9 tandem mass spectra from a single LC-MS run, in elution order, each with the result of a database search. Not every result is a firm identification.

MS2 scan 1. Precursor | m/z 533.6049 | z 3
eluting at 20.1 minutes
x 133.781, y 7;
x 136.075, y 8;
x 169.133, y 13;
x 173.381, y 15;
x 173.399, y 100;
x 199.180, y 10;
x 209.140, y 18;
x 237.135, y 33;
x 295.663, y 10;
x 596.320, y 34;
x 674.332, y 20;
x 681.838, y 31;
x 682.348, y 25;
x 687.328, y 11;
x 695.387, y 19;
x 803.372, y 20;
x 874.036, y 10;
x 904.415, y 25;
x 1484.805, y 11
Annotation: 136.075 immonium Y, 209.140 a2, 237.135 b2, 596.320 b5, 674.332 y6, 681.838 y12++, 695.387 b6, 803.372 y7, 904.415 y8
Putative peptide: HVPVYVTESM[Oxidation]VGHK
Match confidence: 0.90
Molecular formula: C71H111N19O21S; Precursor error: +0.4 ppm; Protein match: Small ribosomal subunit protein uS19 (rpsS, A0A0D8FX46); Measured neutral mass: 1597.793 Da

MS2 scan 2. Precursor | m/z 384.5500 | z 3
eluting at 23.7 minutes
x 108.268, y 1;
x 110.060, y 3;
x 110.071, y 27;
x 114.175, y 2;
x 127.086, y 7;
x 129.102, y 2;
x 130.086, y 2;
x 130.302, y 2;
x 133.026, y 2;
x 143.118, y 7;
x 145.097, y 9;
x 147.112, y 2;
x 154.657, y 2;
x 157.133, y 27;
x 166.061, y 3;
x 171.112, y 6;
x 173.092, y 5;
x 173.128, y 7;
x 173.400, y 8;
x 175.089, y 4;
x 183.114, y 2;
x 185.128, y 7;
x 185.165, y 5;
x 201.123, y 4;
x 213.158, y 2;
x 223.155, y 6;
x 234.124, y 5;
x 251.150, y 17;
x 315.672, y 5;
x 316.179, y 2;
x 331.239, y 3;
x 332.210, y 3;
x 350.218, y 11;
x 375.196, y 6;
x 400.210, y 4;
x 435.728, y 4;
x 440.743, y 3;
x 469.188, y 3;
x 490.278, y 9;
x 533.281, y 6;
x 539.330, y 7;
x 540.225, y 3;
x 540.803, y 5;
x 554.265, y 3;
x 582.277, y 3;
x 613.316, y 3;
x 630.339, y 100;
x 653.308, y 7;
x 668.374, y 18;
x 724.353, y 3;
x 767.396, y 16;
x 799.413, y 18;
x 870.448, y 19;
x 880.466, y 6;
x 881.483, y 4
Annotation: 110.071 immonium H, 145.097 a2, 173.092 b2, 173.128 internal-TV-CO, 183.114 internal-TV-H2O, 185.165 internal-VL-CO, 201.123 internal-TV, 213.158 internal-VL, 223.155 internal-LH-CO, 251.150 internal-LH, 315.672 y5++, 350.218 internal-VLH, 440.743 y7++, 490.278 y8++, 533.281 y4, 540.803 y9++, 613.316 y5-NH3, 630.339 y5, 767.396 y6
Putative peptide: ATVLHPMNLR
Match confidence: 0.99
Molecular formula: C50H86N16O13S; Precursor error: +0.1 ppm; Protein match: Helicase IV (helD, A0A0D8FYP0); Measured neutral mass: 1150.628 Da
Likely interfering peptide: AIVAMEAHLAK, 3+, precursor 385.22. Ions: 147.112 y1, 185.128 b2, 539.330 y5, 668.374 y6, 799.413 y7, 870.448 y8

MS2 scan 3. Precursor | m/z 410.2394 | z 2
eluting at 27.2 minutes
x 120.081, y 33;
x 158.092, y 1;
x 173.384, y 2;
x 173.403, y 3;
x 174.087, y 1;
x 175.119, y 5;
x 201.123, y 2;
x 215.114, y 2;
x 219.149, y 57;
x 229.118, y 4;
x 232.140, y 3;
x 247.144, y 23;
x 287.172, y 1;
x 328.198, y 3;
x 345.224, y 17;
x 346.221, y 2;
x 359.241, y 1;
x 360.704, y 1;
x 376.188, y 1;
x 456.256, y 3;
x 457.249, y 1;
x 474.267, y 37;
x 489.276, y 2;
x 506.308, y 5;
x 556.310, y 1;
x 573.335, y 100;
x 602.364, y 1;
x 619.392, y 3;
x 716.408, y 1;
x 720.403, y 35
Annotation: 120.081 immonium F, 158.092 y1-NH3, 175.119 y1, 201.123 internal-VE-CO, 215.114 y2-NH3, 219.149 a2, 229.118 internal-VE, 232.140 y2, 247.144 b2, 287.172 y5++, 328.198 b3-H2O, 345.224 y3, 360.704 y6++, 376.188 internal-FVE, 456.256 y4-H2O, 457.249 b4-H2O, 474.267 y4, 556.310 y5-NH3, 573.335 y5, 720.403 y6
Putative peptide: VFVELGR
Match confidence: 0.99
Molecular formula: C38H62N10O10; Precursor error: -1.0 ppm; Protein match: 6-aminohexanoate-cyclic-dimer hydrolase (nylA1, A0A0D8FVF4); Measured neutral mass: 818.464 Da

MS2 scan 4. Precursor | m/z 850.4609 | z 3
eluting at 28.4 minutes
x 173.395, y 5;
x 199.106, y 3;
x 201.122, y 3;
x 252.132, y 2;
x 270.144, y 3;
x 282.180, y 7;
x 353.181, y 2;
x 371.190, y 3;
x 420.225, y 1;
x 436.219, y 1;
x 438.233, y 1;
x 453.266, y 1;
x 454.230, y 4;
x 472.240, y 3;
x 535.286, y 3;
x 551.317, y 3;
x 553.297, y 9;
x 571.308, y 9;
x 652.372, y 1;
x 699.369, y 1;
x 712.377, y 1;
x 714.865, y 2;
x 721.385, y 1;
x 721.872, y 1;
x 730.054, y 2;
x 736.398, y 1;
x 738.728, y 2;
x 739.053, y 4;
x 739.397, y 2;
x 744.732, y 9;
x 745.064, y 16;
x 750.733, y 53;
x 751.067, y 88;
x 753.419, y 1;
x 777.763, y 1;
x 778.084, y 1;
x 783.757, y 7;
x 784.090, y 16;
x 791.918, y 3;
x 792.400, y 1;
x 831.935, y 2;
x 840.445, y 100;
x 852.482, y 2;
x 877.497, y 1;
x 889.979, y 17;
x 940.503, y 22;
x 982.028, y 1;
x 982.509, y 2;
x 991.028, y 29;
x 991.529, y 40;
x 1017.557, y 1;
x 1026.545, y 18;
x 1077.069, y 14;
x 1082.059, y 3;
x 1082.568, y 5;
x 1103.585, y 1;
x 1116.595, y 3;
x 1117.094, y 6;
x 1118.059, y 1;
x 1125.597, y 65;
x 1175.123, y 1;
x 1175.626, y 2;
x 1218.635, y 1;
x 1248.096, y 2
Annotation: 199.106 internal-PT, 201.122 b2, 252.132 internal-PTA-H2O, 270.144 internal-PTA, 282.180 b3-H2O, 371.190 internal-PTAT, 472.240 internal-PTATT, 551.317 b6-H2O, 571.308 internal-PTATTV, 652.372 b7-H2O, 750.733 y21+++, 751.067 y21+++ 13C, 753.419 b8-H2O, 783.757 y22+++, 784.090 y22+++ 13C, 791.918 y14++, 831.935 y15-NH3++, 840.445 y15++, 852.482 b9-H2O, 877.497 y7-NH3, 889.979 y16++, 940.503 y17++, 982.028 y18-H2O++, 982.509 y18-NH3++, 991.028 y18++, 991.529 y18++ 13C, 1026.545 y19++, 1077.069 y20++, 1116.595 y21-H2O++, 1117.094 y21-H2O++ 13C, 1125.597 y21++, 1175.123 y22++, 1175.626 y22++ 13C, 1218.635 y23++
Putative peptide: LSVPTATTVPGQTSESVPIRPQQR
Match confidence: 0.90
Molecular formula: C109H185N33O37; Precursor error: -0.0 ppm; Protein match: Alpha/beta hydrolase family protein (FEAC_21100, A0A0D8FS68); Measured neutral mass: 2548.361 Da

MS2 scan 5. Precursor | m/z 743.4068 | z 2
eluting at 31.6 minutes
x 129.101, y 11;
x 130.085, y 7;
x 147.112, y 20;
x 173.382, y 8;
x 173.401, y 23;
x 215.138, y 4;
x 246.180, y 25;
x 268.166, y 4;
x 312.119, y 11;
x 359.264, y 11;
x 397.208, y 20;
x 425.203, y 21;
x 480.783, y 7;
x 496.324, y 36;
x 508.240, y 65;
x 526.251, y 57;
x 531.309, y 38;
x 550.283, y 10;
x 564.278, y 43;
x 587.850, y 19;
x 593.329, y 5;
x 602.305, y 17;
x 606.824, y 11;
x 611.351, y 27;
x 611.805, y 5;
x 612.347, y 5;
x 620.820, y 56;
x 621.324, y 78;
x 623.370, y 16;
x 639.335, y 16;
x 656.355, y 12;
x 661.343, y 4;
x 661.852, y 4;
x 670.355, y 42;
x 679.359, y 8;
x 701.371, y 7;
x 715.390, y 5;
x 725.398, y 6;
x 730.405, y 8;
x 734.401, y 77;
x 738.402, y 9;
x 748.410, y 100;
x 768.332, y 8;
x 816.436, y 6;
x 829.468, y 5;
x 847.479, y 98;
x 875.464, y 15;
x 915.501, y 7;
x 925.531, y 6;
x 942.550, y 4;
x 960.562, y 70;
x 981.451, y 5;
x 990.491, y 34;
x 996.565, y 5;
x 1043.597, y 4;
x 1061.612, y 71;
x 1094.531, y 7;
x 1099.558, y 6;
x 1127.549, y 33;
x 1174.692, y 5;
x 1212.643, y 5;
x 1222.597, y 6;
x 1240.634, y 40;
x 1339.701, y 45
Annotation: 129.101 y1-H2O, 130.085 y1-NH3, 147.112 y1, 215.138 internal-LT, 246.180 y2, 312.119 b3, 359.264 y3, 397.208 a4, 425.203 b4, 480.783 y8++, 496.324 y4, 508.240 b5-H2O, 526.251 b5, 531.309 y9++, 564.278 b10++, 587.850 y10++, 611.351 y5, 620.820 b11++, 621.324 b6-H2O, 623.370 y11++, 639.335 b6, 661.343 b12-H2O++, 670.355 b12++, 730.405 y6-H2O, 734.401 parent-H2O++, 738.402 b7, 748.410 y6, 829.468 y7-H2O, 847.479 y7, 875.464 b8, 942.550 y8-H2O, 960.562 y8, 990.491 b9, 1043.597 y9-H2O, 1061.612 y9, 1099.558 a10, 1127.549 b10, 1174.692 y10, 1212.643 a11, 1240.634 b11, 1339.701 b12
Putative peptide: [Gln->pyro-Glu]-QEALTLVHDHLVK
Match confidence: 0.99
Molecular formula: C67H108N18O20; Precursor error: +0.2 ppm; Protein match: Putative ABC transporter-binding protein (FEAC_27220, A0A0D8FQH5); Measured neutral mass: 1484.799 Da

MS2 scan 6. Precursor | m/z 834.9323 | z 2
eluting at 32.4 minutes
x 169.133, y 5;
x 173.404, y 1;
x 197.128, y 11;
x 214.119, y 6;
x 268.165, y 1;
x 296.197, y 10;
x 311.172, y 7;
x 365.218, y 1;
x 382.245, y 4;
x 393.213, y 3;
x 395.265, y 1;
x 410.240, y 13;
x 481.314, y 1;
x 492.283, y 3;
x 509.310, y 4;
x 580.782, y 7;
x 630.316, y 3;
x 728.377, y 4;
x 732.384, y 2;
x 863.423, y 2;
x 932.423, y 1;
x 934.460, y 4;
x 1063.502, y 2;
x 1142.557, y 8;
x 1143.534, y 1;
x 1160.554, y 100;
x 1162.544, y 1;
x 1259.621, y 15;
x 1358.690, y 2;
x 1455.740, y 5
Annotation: 169.133 internal-PV-CO, 197.128 internal-PV, 214.119 b2, 296.197 internal-PVV, 311.172 b3, 382.245 a4, 393.213 b4-NH3, 410.240 b4, 481.314 a5, 492.283 b5-NH3, 509.310 b5, 580.782 y10++, 630.316 y11++, 728.377 y13++, 732.384 y6, 863.423 y7, 934.460 y8, 1063.502 y9, 1143.534 y10-NH3, 1160.554 y10, 1259.621 y11, 1358.690 y12, 1455.740 y13
Putative peptide: VNPVVPEAMC[Carbamidomethyl]QVVAR
Match confidence: 0.99
Molecular formula: C71H121N21O21S2; Precursor error: +0.8 ppm; Protein match: Fumarate hydratase class II (fumC, A0A0D8FX52); Measured neutral mass: 1667.850 Da

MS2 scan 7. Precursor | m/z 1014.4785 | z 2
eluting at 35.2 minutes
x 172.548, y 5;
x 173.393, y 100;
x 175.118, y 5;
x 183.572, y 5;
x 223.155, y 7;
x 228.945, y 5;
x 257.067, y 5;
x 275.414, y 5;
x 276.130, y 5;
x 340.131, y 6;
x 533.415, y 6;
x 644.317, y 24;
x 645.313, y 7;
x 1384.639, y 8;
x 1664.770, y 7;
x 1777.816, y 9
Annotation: 175.118 y1, 223.155 a2, 644.317 y5, 1384.639 b13, 1777.816 y16
Putative peptide: HLLSMSSGLVEDDPWADR
Match confidence: 0.60
Next best: other, 0.40
Measured neutral mass: 2026.942 Da

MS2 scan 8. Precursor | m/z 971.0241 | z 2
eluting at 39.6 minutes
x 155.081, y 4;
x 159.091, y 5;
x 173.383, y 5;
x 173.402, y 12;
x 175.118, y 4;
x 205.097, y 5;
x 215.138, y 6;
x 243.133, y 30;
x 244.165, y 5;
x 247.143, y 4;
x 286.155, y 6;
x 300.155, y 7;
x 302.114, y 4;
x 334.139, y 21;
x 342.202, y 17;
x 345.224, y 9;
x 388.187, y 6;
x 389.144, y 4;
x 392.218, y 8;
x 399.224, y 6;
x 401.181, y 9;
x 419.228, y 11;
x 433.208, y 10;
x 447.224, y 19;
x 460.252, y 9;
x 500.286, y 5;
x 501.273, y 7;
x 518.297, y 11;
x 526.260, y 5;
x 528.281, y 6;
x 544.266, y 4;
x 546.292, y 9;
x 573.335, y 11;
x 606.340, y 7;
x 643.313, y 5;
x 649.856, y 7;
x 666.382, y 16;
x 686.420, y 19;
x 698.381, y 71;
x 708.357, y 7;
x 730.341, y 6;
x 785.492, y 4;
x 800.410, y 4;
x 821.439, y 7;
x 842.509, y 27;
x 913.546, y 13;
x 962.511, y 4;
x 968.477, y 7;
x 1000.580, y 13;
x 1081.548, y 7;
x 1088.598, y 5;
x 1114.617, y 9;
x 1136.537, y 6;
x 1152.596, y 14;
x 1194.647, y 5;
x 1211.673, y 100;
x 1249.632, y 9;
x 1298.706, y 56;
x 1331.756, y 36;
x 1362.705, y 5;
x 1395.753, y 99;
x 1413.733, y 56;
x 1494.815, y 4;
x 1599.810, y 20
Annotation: 205.097 b2, 244.165 y2, 300.155 internal-GEI, 334.139 b3, 399.224 internal-GEIV, 419.228 a4, 447.224 b4, 518.297 a5, 528.281 b5-H2O, 546.292 b5, 649.856 y12++, 666.382 y13-CH4SO++, 698.381 y13++, 962.511 parent-NH3++, 1298.706 y12, 1331.756 y13-CH4SO, 1395.753 y13, 1494.815 y14
Putative peptide: FGEIVPPEDVAVIM[Oxidation]IAPK
Match confidence: 0.90
Molecular formula: C90H145N19O26S; Precursor error: +0.4 ppm; Protein match: Ketol-acid reductoisomerase (NADP(+)) (ilvC, A0A0D8FW30); Measured neutral mass: 1940.034 Da
Likely interfering peptide: LEVWDSPNSAGVIIDAVR, 2+, precursor 971.01. Ions: 175.118 y1, 243.133 b2, 342.202 b3, 345.224 y3, 460.252 y4, 573.335 y5, 643.313 b5, 686.420 y6, 730.341 b6, 785.492 y7, 842.509 y8, 913.546 y9, 1000.580 y10, 1114.617 y11, 1211.673 y12, 1413.733 y14, 1599.810 y15

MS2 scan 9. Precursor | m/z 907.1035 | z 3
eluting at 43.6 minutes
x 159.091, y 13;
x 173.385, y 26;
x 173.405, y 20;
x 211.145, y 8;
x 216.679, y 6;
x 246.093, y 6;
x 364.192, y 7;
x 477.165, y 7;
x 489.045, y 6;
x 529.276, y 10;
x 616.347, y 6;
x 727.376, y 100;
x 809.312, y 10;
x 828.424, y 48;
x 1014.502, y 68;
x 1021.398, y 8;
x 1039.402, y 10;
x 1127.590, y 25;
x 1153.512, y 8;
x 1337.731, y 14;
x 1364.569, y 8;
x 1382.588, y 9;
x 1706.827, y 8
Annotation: 159.091 immonium W, 211.145 internal-PL, 364.192 y7++, 477.165 b4, 529.276 y5, 727.376 y7, 809.312 b7, 828.424 y8, 1014.502 y9, 1021.398 b9-H2O, 1039.402 b9, 1127.590 y10, 1337.731 y12, 1364.569 b12-H2O, 1382.588 b12
Putative peptide: SMEEQGFTEIETPLLWTPTPEGAR
Match confidence: 0.90
Molecular formula: C120H183N29O41S; Precursor error: +1.5 ppm; Protein match: Aspartate--tRNA(Asp/Asn) ligase (aspS, A0A0D8FR63); Measured neutral mass: 2718.289 Da

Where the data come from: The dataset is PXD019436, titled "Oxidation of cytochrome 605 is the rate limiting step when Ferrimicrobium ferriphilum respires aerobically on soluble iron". The biological source of the sample is Ferrimicrobium acidiphilum DSM 19497. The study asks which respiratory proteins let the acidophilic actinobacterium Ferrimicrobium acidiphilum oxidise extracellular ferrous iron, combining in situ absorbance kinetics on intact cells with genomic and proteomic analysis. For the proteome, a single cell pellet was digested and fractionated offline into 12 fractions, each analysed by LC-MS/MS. Experimental condition: run type: fraction series; strain: DSM 19497; material: cells; fraction: basic reverse phase fraction 10. Proteins were proteolysed with trypsin. Measured on Orbitrap Fusion (HCD).